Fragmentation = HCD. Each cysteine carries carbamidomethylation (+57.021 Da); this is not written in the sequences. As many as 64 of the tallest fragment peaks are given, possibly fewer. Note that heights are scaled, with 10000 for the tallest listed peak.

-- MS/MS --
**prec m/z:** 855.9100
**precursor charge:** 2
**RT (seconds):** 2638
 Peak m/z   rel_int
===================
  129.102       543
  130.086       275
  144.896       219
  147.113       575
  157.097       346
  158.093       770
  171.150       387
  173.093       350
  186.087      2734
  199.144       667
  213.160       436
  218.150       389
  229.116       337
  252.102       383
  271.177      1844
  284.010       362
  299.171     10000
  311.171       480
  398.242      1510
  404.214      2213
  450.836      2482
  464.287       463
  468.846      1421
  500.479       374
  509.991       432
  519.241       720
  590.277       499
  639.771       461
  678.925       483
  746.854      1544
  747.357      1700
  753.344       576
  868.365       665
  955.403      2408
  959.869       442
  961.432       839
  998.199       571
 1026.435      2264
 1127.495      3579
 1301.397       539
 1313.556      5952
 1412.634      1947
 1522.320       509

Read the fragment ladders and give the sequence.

The precursor ion (m/z 855.9100, charge 2+) has a neutral mass of 1709.805 Da.

y ladder (C-terminus first), start = water + proton (19.018):
y1 147.113: +128.095 = K
y2 218.150: +71.037 = A
y ion 404.214: +186.064 = possibly W, or A + D, or E + G (order not shown)
y ion 519.241: +115.027 = D
y ion 590.277: +71.036 = A
y ion 753.344: +163.067 = Y
y ion 868.365: +115.021 = D
y ion 955.403: +87.038 = S
y ion 1026.435: +71.032 = A
y ion 1127.495: +101.060 = T
y ion 1313.556: +186.061 = W
y ion 1412.634: +99.078 = V
Spacing between the final y ion and MH+: 298.18 = a gap (residues unknown)

b series, N-terminal residue first, counted from a proton (1.007):
b2 186.087: +185.080 = possibly A + N, or G + Q (order not shown)
b3 299.171: +113.084 = L/I
b4 398.242: +99.071 = V

Together the steps give (185.080 Da)LVWTASDYAD(186.064 Da)AK, with each open stretch written as its mass. L = Leu or Ile.

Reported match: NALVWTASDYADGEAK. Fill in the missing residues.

185.080: NA, 185.080 by calculation
186.064: GE, 186.064 by calculation
The peptide's calculated mass is 1709.790 Da.

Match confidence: 90%
Assignments: y1-H2O = 129.102, y1-NH3 = 130.086, y1 = 147.113, a2 = 158.093, int. TA = 173.093, b2 = 186.087, int. LV = 213.160, y2 = 218.150, a3 = 271.177, b3 = 299.171, b4 = 398.242, y4 = 404.214, y5 = 519.241, y6 = 590.277, y7 = 753.344, y8 = 868.365, y9 = 955.403, y10 = 1026.435, y11 = 1127.495, y12 = 1313.556, y13 = 1412.634